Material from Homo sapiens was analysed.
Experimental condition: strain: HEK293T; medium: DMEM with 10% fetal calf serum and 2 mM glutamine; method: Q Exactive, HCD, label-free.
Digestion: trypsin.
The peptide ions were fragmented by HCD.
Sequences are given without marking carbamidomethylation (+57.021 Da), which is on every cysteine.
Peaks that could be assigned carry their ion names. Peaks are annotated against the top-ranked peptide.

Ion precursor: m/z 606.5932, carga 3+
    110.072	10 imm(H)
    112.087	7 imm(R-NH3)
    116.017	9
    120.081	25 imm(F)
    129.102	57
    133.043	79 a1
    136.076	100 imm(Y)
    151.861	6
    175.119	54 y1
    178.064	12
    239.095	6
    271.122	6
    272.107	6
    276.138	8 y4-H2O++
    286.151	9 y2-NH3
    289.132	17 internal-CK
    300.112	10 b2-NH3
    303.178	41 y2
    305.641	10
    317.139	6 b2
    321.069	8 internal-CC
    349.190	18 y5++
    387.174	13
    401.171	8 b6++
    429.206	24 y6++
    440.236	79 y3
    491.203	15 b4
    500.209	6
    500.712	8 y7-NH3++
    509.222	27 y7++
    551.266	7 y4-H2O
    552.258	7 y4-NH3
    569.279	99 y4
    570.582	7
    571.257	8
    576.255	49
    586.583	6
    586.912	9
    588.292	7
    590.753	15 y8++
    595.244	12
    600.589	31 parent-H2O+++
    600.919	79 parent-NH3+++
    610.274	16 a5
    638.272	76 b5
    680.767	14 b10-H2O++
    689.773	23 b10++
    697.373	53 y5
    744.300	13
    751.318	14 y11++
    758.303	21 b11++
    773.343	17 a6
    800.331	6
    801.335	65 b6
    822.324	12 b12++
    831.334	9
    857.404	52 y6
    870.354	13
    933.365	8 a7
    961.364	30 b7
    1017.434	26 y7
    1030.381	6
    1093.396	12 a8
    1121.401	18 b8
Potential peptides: {"CRSSFYCCKEHQR": 0.99}
Modified residues: only the fixed ones
Chemical formula: C73H112N26O23S3
Theoretical neutral mass: 1816.7556 Da
Explained intensity: 82%
Bond coverage: 10 of 12
Order not shown by the fragments: C1-R2